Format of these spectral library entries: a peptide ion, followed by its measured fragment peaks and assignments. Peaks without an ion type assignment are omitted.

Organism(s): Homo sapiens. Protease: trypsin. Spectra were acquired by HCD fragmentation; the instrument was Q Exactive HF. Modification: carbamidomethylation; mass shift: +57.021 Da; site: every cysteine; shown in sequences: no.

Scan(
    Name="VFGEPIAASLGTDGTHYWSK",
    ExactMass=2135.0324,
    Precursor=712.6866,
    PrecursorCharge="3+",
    Mz=np.array([102.055,110.072,120.081,129.102,130.087,136.076,147.113,159.077,159.092,173.129,183.149,185.129,187.072,201.124,205.097,211.144,212.103,219.149,230.114,234.145,247.144,282.181,284.124,304.165,334.140,353.218,405.214,420.225,433.208,440.251,583.289,720.343,747.353,852.421,878.411,993.444,1094.491,1151.514,1264.599,1351.625,1422.672,1493.705]),
    y=np.array([7,9,100,23,9,37,15,6,6,11,44,5,8,8,10,24,7,76,7,11,32,26,9,33,12,11,11,12,8,9,9,7,9,15,11,8,8,38,11,16,12,9]),
    assignment=["immonium E","immonium H","immonium F","y1-H2O","y1-NH3","immonium Y","y1","internal AS","immonium W","internal SL-CO","internal PI-CO","internal IA","internal GE","internal SL","internal FG","internal PI","internal AAS-H2O","a2","internal AAS","y2","b2","internal PIA","internal GEP","b3","internal FGE","internal PIAA","a4","y3","b4","internal PIAAS","y4","y5","y14(2+)","y16(2+)","y7","y8","y9","y10","y11","y12","y13","y14"]
)
Match confidence: 0.99

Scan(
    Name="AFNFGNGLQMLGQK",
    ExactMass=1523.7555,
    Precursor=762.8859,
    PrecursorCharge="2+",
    Mz=np.array([101.071,104.053,120.081,129.102,130.086,147.113,191.118,219.113,332.193,333.154,445.275,576.315,704.371,874.487,988.515,1028.508,1045.547,1192.597]),
    y=np.array([16,11,100,45,33,59,45,31,31,26,15,13,15,18,12,15,42,26]),
    assignment=["immonium Q","immonium M","immonium F","y1-H2O","y1-NH3","y1","a2","b2","y3","b3","y4","y5","y6","y8","y9","y10-NH3","y10","y11"]
)
Match confidence: 0.99

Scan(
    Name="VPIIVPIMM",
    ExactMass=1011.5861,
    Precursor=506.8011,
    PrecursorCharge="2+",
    Mz=np.array([104.053,150.058,197.128,281.099,310.212,324.228,395.302,423.296,494.371,522.365,619.417,732.504]),
    y=np.array([100,72,15,30,30,38,22,72,13,52,17,12]),
    assignment=["immonium M","y1","b2","y2","b3","internal PII","a4","b4","a5","b5","b6","b7"]
)
Match confidence: 0.99